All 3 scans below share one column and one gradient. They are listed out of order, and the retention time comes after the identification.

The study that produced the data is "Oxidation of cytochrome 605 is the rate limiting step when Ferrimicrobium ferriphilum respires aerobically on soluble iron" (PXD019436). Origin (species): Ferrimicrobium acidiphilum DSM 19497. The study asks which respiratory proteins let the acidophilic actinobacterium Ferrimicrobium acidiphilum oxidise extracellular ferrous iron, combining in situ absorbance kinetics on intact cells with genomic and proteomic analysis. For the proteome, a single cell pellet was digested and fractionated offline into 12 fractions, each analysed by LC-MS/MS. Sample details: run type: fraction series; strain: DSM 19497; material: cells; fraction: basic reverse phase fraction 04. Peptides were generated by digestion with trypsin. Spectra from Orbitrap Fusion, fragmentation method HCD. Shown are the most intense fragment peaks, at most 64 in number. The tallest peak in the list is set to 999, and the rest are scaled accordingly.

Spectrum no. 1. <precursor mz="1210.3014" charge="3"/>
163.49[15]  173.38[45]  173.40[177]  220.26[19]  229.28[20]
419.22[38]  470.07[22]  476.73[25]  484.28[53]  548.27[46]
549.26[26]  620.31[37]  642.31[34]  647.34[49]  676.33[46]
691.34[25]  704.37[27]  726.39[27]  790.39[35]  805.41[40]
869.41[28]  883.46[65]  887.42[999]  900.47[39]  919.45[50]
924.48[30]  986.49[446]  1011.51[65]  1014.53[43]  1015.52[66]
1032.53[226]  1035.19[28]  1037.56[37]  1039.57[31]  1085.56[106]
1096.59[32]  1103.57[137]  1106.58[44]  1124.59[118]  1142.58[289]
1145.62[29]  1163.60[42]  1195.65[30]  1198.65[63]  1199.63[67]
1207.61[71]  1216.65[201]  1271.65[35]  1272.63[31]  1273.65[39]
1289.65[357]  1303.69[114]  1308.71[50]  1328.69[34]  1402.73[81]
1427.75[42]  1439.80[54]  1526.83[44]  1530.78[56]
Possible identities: {"EIVAAYGTNIAISPTIAGDLQQIFGVVPNGAEGSQK": "confident, 99%"}
Annotation: y4 at 419.22; y5 +E at 548.27; y7 +GA at 676.33; y9 +PN at 887.42; y10 +V at 986.49; y11 +V at 1085.56; y12 +G at 1142.58; y13 +F at 1289.65; y14 +I at 1402.73; y15 +Q at 1530.78; y23 2+ at 1163.60; b5 at 484.28; b6 +Y at 647.34; b7 +G at 704.37; b8 +T at 805.41; b9 +N at 919.45; b10 +I at 1032.53; b11 +A at 1103.57; b12 +I at 1216.65; b13 +S at 1303.69; y9-H2O at 869.41; y13-H2O at 1271.65; y13-NH3 at 1272.63; b10-H2O at 1014.53; b10-NH3 at 1015.52; b12-H2O at 1198.65; b12-NH3 at 1199.63
Elution time: 51.8 minutes

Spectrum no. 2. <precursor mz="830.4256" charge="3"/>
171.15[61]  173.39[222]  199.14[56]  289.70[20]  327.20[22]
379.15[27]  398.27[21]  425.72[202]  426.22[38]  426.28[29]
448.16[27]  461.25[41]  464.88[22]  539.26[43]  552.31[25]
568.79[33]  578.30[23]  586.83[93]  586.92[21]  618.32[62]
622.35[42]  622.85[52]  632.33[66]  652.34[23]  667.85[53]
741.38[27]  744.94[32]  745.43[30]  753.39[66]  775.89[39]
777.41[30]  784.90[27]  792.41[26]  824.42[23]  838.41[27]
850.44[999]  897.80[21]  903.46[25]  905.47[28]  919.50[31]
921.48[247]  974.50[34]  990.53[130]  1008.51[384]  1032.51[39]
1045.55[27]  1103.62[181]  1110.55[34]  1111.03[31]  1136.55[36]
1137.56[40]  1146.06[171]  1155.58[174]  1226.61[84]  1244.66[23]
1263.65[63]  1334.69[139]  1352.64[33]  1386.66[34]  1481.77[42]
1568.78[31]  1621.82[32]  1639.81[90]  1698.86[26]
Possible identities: {"VVAGVLDHAGALC[Carbamidomethyl]AFSAPTINSYR": "confident, 99%"}
Annotation: y4 at 539.26; y5 +I at 652.34; y6 +T at 753.39; y7 +P at 850.44; y7 2+ at 425.72; y8 +A at 921.48; y8 2+ at 461.25; y9 +S at 1008.51; y10 +F at 1155.58; y10 2+ at 578.30; y11 +A at 1226.61; y12 +C[Carbamidomethyl] at 1386.66; y19 2+ at 1032.51; y21 2+ +GV at 1110.55; y22 2+ +A at 1146.06; b2 +VV at 199.14; b4 +AG at 327.20; b5 +V at 426.28; b10 at 919.50; b11 +A at 990.53; b12 +L at 1103.62; b12 2+ at 552.31; b13 +C[Carbamidomethyl] at 1263.65; b13 2+ at 632.33; b14 +A at 1334.69; b14 2+ at 667.85; b15 +F at 1481.77; b15 2+ at 741.38; b16 +S at 1568.78; b16 2+ at 784.90; b17 +A at 1639.81; y8-H2O at 903.46; y10-H2O at 1137.56; b16-H2O 2+ at 775.89; b17-H2O at 1621.82; a2 at 171.15; a5 at 398.27; parent-H2O 3+ at 824.42; internal C[Carbamidomethyl]AF at 379.15
Elution time: 38.2 minutes

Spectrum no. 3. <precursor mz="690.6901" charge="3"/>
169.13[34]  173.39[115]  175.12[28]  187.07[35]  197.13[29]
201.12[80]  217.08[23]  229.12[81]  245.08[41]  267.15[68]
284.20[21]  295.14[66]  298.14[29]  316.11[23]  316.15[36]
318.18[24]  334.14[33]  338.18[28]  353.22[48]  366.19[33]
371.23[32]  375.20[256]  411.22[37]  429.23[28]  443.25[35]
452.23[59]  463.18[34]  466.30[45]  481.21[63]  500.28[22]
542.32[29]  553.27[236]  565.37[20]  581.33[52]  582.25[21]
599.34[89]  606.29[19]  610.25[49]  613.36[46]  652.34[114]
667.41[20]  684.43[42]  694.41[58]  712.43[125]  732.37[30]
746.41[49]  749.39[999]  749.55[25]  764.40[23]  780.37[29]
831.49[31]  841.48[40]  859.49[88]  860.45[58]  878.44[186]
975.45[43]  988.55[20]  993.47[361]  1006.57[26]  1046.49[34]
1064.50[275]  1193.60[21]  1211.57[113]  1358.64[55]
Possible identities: {"VESLLGIFFADEPVTNYR": "confident, 99%"}
Annotation: y1 +R at 175.12; y2 +Y at 338.18; y3 +N at 452.23; y4 +T at 553.27; y5 +V at 652.34; y6 +P at 749.39; y6 2+ at 375.20; y7 +E at 878.44; y8 +D at 993.47; y9 +A at 1064.50; y10 +F at 1211.57; y10 2+ at 606.29; y11 +F at 1358.64; b2 +VE at 229.12; b3 +S at 316.15; b4 +L at 429.23; b5 +L at 542.32; b6 +G at 599.34; b7 +I at 712.43; b8 +F at 859.49; b9 +F at 1006.57; y6-NH3 at 732.37; y8-H2O at 975.45; y9-H2O at 1046.49; b3-H2O at 298.14; b4-H2O at 411.22; b6-H2O at 581.33; b7-H2O at 694.41; b8-H2O at 841.48; b9-H2O at 988.55; a2 at 201.12; a7 at 684.43; internal PV-CO at 169.13; internal AD at 187.07; internal PV at 197.13; internal ES at 217.08; internal DE at 245.08; internal FF-CO at 267.15; internal LLG at 284.20; internal FF at 295.14; internal ADE at 316.11; internal GIF at 318.18; internal FAD at 334.14; internal SLLG at 371.23; internal ESLL at 443.25; internal FADE at 463.18; internal FFAD at 481.21
Elution time: 50.4 minutes